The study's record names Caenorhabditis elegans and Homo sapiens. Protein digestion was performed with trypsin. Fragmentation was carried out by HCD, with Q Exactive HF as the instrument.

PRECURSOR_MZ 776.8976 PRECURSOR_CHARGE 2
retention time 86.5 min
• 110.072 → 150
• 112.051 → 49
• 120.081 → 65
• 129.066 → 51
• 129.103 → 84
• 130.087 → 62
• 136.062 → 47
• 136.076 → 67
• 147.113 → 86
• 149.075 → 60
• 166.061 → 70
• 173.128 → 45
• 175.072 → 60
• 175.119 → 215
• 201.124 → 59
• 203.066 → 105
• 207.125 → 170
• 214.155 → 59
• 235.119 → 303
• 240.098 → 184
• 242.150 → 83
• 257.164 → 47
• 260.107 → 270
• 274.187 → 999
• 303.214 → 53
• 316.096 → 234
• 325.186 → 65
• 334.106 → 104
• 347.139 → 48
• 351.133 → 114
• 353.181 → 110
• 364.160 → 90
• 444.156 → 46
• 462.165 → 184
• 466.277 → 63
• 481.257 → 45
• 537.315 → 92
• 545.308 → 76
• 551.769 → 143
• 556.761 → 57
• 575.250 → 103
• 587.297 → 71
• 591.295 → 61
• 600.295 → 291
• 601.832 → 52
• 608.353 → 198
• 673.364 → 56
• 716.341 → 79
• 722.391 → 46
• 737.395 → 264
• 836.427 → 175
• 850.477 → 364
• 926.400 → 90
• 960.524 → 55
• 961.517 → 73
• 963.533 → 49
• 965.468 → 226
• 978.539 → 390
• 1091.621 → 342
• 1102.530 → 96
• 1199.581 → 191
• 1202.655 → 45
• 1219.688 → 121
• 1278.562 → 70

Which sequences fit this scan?
1. DSMQLQLEAAYRK, probability 99%

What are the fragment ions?
y1-H2O at 129.103; y1-NH3 at 130.087; imm Y at 136.076; y1 at 147.113; a2 at 175.072; b2 at 203.066; y2 at 303.214; b3-H2O at 316.096; b3 at 334.106; SMQ internal at 347.139; b4-H2O at 444.156; b4 at 462.165; y3 at 466.277; y8-NH3^2 at 481.257; y4 at 537.315; b5 at 575.250; y10-NH3^2 at 601.832; y5 at 608.353; y6 at 737.395; y7 at 850.477; y8-H2O at 960.524; y8-NH3 at 961.517; y8 at 978.539; y9 at 1091.621; y10-NH3 at 1202.655; y10 at 1219.688

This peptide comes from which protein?
ATP synthase F(0) complex subunit B1, mitochondrial (asb-1, Q20053, Caenorhabditis elegans), residues 224 to 236.